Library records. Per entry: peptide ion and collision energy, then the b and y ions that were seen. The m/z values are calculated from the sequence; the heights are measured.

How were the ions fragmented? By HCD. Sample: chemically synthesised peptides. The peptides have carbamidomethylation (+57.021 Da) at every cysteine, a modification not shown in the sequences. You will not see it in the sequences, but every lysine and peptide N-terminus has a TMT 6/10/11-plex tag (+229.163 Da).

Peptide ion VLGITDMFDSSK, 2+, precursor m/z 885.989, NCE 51
mz 329.239 | height 100 | label b1
mz 376.276 | height 17 | label y1
mz 442.323 | height 39 | label b2
mz 463.308 | height 7 | label y2
mz 499.344 | height 54 | label b3
mz 550.340 | height 15 | label y3
mz 612.428 | height 6 | label b4
mz 665.367 | height 3 | label y4
mz 713.476 | height 2 | label b5
mz 828.503 | height 8 | label b6

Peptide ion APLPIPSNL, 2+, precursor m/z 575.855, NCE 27
mz 246.145 | height 9 | label y2
mz 301.207 | height 4 | label b1
mz 333.177 | height 3 | label y3
mz 430.230 | height 65 | label y4
mz 511.344 | height 15 | label b3
mz 608.397 | height 2 | label b4
mz 640.366 | height 2 | label y6
mz 721.481 | height 100 | label b5
mz 905.566 | height 4 | label b7

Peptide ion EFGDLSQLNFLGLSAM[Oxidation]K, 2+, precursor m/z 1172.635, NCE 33
mz 359.213 | height 32 | label b1
mz 376.276 | height 32 | label y1
mz 506.281 | height 18 | label b2
mz 523.311 | height 11 | label y2
mz 563.303 | height 5 | label b3
mz 594.348 | height 7 | label y3
mz 678.330 | height 100 | label b4
mz 681.380 | height 15 | label y4
mz 791.414 | height 28 | label b5
mz 794.464 | height 6 | label y5
mz 851.486 | height 32 | label y6
mz 878.446 | height 21 | label b6
mz 964.570 | height 9 | label y7
mz 1006.504 | height 32 | label b7
mz 1111.638 | height 8 | label y8
mz 1119.588 | height 27 | label b8
mz 1225.681 | height 7 | label y9
mz 1233.631 | height 22 | label b9
mz 1338.765 | height 4 | label y10
mz 1380.700 | height 23 | label b10
mz 1466.824 | height 6 | label y11
mz 1493.784 | height 17 | label b11
mz 1550.805 | height 13 | label b12
mz 1663.889 | height 6 | label b13
mz 1666.940 | height 4 | label y13